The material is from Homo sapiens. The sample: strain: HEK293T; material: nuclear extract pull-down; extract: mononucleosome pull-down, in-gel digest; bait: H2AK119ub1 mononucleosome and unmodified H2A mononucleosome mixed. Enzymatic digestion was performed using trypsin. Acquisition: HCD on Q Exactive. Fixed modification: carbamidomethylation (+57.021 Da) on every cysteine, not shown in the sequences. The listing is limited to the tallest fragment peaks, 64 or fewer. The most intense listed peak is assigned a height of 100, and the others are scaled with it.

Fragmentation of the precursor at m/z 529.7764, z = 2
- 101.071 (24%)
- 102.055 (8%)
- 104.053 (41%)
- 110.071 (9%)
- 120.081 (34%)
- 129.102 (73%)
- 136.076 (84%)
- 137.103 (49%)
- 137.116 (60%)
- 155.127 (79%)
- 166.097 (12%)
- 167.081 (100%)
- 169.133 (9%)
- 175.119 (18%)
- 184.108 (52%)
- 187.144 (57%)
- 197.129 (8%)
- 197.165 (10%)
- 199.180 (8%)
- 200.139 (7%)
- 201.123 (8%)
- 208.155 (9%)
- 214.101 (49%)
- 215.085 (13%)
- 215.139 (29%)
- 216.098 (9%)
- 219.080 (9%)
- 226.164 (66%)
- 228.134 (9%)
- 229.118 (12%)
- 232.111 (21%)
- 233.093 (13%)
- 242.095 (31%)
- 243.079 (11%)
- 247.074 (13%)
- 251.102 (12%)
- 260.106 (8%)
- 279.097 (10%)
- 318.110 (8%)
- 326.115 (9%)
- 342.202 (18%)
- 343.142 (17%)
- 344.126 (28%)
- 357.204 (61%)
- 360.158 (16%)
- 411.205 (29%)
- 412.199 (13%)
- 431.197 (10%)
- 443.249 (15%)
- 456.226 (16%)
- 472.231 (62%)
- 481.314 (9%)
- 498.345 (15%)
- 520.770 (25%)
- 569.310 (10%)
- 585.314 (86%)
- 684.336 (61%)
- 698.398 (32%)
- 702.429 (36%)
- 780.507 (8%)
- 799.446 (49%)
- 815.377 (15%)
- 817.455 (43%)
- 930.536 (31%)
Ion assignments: y1 +K[+8.0142] 155.127; y2 +A 226.164; y3 +M 357.204; y4 +D 472.231; y5 +L 585.314; y6 +L 698.398; y7 +T 799.446; b2 +QM 260.106; y1-18 137.116; y2-18 208.155; b2-18 242.095; b2-17 243.079; b3-18 343.142; b3-17 344.126; b4-18 456.226; b5-18 569.310; b6-18 684.336; b7-18 815.377; a1 101.071; a2 232.111; precursor-18^2 520.770; internal TL-28 187.144; internal TL-18 197.129; internal LD-28 201.123; internal MT-18 215.085; internal TL 215.139; internal DM-28 219.080; internal LD 229.118; internal MT 233.093; internal DM 247.074; internal DMA 318.110; internal LLD 342.202; internal LDM 360.158; internal LDMA 431.197; internal TLLD 443.249; Imm-M 104.053
Possible peptides:
1. QMTLLDMAK[+8.0142] - secure
Elemental formula: C38[13C]6H79N9[15N]2O14S2
Theoretical neutral mass: 1057.5391 Da
Intensity explained: 58%
Cleavages seen: 7 of 8
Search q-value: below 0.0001
From protein: Tyrosine-protein kinase BAZ1B (BAZ1B, Q9UIG0)
Order not shown by the fragments: Q1-M2